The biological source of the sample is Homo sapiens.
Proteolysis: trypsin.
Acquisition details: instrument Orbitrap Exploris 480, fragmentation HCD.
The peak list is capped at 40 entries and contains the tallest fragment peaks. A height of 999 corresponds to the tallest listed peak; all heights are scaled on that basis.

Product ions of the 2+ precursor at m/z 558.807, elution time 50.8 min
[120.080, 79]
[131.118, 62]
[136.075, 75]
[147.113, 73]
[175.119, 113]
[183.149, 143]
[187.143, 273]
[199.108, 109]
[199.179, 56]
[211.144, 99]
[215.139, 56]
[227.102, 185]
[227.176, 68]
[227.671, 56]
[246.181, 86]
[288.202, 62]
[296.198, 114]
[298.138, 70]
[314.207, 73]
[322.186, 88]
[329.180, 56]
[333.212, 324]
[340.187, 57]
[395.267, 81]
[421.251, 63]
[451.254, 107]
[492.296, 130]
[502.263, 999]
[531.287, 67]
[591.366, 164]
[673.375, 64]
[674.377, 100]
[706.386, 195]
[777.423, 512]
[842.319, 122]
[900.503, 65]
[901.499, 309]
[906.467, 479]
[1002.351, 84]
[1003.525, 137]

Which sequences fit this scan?
  LPEADVAVFR, high

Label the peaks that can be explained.
  120.080 imm. F
  175.119 y1
  183.149 a2
  199.108 int(PE-CO)
  211.144 b2
  227.102 int(PE)
  298.138 int(PEA)
  322.186 y2
  340.187 b3
  421.251 y3
  492.296 y4
  502.263 y9^2
  591.366 y5
  706.386 y6
  777.423 y7
  906.467 y8
  1003.525 y9

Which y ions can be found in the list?
y1, y2, y3, y4, y5, y6, y7, y8 and y9.

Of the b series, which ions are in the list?
b2 and b3.